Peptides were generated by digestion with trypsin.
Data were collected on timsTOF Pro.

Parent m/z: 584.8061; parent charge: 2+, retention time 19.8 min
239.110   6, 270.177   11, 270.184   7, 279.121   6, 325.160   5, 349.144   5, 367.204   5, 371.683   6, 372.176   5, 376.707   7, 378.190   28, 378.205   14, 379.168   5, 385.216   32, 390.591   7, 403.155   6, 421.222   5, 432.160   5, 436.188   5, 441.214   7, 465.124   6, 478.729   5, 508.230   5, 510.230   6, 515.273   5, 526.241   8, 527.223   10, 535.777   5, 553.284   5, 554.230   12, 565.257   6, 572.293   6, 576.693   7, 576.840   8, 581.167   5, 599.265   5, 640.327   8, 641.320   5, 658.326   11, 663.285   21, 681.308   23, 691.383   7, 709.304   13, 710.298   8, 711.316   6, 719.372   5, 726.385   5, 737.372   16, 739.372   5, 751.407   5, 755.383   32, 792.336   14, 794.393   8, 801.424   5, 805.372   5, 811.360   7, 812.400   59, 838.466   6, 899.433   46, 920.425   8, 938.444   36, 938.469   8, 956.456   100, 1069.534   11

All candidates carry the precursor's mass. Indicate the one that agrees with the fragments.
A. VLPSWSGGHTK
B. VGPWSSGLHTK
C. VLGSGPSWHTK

Option C: VLGSGPSWHTK.

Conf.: 0.99
Annotated peaks: b3 270.18; y3-H2O 367.20; y6²⁺ 378.19; y3 385.22; y8-H2O²⁺ 441.21; y9²⁺ 478.73; internal-PSWH 508.23; y4-H2O 553.28; y5 658.33; y6-H2O 737.37; y6 755.38; y7-H2O 794.39; y7 812.40; y8 899.43; y9-H2O 938.44; y9 956.46; y10 1069.53